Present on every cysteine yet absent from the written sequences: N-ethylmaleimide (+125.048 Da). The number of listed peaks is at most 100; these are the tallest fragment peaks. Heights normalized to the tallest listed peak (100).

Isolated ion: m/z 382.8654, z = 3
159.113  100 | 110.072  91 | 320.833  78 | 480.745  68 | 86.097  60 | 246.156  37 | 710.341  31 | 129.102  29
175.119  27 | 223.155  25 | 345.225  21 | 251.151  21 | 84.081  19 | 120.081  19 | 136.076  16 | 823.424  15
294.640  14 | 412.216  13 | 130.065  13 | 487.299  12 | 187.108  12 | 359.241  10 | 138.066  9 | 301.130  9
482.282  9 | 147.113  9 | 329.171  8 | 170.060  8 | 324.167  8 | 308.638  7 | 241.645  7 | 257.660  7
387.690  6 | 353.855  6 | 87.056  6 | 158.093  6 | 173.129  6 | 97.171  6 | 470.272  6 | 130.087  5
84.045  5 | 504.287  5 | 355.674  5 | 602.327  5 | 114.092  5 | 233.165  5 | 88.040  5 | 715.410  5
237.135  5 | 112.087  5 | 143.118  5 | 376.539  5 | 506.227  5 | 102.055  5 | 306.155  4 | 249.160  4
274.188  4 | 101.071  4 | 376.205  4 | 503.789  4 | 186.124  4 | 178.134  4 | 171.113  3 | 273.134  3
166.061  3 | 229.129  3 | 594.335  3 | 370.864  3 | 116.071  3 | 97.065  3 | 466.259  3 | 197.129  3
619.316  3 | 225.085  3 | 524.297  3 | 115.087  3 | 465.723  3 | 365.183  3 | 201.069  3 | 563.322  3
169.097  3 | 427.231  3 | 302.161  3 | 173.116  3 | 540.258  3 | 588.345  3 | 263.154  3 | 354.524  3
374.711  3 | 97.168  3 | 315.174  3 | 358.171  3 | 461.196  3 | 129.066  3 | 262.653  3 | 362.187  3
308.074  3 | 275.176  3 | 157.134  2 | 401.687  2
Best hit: SVHICHVAR
P(correct): 99%
Close rivals: none in contention
Elemental formula: C49H79N17O13S | Precursor mass error: -1.8 ppm | Intensity explained: 63% | Bonds covered: 8 of 8 | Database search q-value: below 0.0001
Identified fragments: 86.097 = L/I immonium | 110.072 = H immonium | 112.087 = R-NH3 immonium | 143.118 = int VA-CO | 158.093 = y1-NH3+ | 159.113 = a2+ | 169.097 = b2-H2O+ | 171.113 = int VA | 173.116 = y3++ | 175.119 = y1+ | 187.108 = b2+ | 223.155 = int HI-CO | 229.129 = y2-NH3+ | 237.135 = int VH | 241.645 = y4++ | 246.156 = y2+ | 251.151 = int HI | 306.155 = b3-H2O+ | 320.833 = y7+++ | 324.167 = b3+ | 345.225 = y3+ | 353.855 = y8+++ | 355.674 = y5++ | 401.687 = b6++ | 412.216 = y6++ | 480.745 = y7++ | 482.282 = y4+ | 710.341 = y5+ | 823.424 = y6+

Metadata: The sample was prepared from Drosophila melanogaster. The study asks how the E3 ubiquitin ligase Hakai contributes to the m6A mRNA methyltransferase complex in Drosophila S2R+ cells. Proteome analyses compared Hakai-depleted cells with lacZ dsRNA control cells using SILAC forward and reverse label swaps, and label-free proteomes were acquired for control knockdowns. Sample conditions: strain: S2R+; material: cells; genotype: control knockdown (lacZ dsRNA). Protein digestion was performed with trypsin. MS2 spectra: HCD, acquired on Q Exactive Plus.